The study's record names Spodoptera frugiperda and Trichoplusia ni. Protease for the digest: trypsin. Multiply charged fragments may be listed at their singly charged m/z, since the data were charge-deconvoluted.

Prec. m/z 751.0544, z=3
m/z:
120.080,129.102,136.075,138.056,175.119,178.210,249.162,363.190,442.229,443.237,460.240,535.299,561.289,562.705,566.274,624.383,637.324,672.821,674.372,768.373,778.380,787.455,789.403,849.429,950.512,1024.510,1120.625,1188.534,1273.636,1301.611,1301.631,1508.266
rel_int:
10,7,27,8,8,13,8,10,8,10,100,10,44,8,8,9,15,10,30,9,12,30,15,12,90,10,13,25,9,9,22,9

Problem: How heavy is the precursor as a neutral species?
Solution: By the relation M = (m/z − 1.00728) × 3, M is 2250.141 Da.

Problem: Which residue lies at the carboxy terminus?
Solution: The residue is lysine (K).

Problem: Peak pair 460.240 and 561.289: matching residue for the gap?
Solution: Between the peaks lies a gap of 101.049, matching threonine (T), for which the residue mass is 101.048.

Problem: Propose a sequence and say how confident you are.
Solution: KREPLC(+57.02)TMDGIYLITPSEK
P(correct): 99%
Alternative assignments: none

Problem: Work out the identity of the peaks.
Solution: y_1-H2O = 129.102, immonium Y = 136.075, y_3 = 363.190, y_4-H2O = 442.229, b_7 2+ = 443.237, y_4 = 460.240, y_5 = 561.289, b_9 2+ = 566.274, b_5 = 624.383, y_6 = 674.372, y_7 = 787.455, b_13 2+ = 789.403, y_8 = 950.512, y_10 = 1120.625, b_10 = 1188.534, a_11 = 1273.636, b_11 = 1301.631

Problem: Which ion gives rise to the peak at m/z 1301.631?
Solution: The peak at m/z 1301.631 belongs to b_11, i.e. the first 11 residues (KREPLCTMDGI), charge 1+.

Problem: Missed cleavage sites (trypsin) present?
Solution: 2, located after K1 and R2.

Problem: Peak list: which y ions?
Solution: y3, y4, y5, y6, y7, y8 and y10.

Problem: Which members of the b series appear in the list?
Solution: b5, b7, b9, b10, b11 and b13.